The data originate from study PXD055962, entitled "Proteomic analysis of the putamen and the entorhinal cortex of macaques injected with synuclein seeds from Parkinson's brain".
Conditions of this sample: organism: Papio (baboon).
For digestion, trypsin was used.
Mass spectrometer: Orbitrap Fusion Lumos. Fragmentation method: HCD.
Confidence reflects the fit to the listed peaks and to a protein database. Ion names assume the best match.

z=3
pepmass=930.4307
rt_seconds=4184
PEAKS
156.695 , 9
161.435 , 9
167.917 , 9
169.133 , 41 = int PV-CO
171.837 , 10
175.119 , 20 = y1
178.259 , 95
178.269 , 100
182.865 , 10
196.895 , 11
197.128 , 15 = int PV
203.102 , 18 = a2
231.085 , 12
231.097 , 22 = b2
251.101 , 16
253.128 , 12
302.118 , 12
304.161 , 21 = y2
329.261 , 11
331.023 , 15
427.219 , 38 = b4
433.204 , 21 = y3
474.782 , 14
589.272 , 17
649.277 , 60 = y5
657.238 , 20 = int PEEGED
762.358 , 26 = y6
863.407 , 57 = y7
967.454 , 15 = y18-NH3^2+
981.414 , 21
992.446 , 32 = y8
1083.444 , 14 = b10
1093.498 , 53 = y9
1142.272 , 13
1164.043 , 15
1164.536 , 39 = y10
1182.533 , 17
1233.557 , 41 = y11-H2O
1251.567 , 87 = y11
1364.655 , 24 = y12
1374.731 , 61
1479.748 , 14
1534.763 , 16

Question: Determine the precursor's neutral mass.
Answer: By the relation M = (m/z − 1.00728) × 3, M is 2788.270 Da.

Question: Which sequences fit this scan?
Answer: TEPVPEEGEDVAATISATETLSEEER [very strong, 99%]

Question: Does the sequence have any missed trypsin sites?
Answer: None present.

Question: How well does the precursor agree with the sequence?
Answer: The m/z calculates to 930.4331, so the error is -2.6 ppm.